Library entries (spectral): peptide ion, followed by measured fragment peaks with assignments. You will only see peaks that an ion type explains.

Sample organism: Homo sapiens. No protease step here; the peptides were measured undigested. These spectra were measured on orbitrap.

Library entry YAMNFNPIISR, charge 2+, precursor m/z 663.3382
104.054 46 M immonium
120.081 10 F immonium
136.076 60 Y immonium
175.120 14 y1
207.113 58 a2
235.108 51 b2
246.091 9 internal-MN
262.151 17 y2
585.374 100 y5
699.418 67 y6
846.483 49 y7
960.528 91 y8
1091.566 49 y9
1162.598 14 y10
Probability: 99%

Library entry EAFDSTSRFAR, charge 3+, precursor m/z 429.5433
102.056 5 a1
112.087 2 R-NH3 immonium
120.081 60 F immonium
173.093 6 a2
175.072 1 internal-DS-CO
175.119 7 y1
183.076 6 b2-H2O
201.086 2 b2
203.067 1 internal-DS
235.107 3 internal-FD-CO
263.102 4 internal-FD
393.225 2 y3
619.333 4 y5-NH3
636.356 3 y5
720.374 3 y6-NH3
737.406 9 y6
806.423 5 y7-H2O
807.405 2 y7-NH3
824.437 82 y7
921.453 19 y8-H2O
922.440 2 y8-NH3
939.464 100 y8
1068.522 12 y9-H2O
1086.533 58 y9
1157.572 11 y10
Probability: 99%